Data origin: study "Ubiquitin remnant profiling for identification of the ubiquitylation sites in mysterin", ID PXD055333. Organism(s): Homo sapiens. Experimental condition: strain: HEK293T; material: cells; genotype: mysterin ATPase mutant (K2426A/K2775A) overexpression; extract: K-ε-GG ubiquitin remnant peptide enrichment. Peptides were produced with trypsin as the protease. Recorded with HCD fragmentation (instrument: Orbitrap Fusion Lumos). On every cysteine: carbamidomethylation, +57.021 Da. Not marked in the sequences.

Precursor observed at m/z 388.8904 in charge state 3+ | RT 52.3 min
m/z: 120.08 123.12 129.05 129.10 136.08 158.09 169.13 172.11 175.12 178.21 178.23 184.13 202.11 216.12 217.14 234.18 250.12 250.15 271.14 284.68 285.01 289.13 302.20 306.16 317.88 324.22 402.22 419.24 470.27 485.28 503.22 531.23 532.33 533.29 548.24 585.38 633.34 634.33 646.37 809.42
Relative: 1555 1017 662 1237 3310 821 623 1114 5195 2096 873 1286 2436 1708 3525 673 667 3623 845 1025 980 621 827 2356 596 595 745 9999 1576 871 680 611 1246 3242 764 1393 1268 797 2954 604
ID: IK(+114.04)NYILMR
Confidence in the match: firm
Mods: a diglycine remnant of ubiquitin on K2
Calculated mass: 1163.6485 Da
Mass error: +0.7 ppm
Share of listed intensity explained: 40%
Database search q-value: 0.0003
Observed mass: 1163.649 Da
Ions assigned:
136.08  immonium Y
158.09  y1-NH3
175.12  y1
289.13  y2-NH3
306.16  y2
402.22  y3-NH3
419.24  y3
470.27  b3
532.33  y4
633.34  b4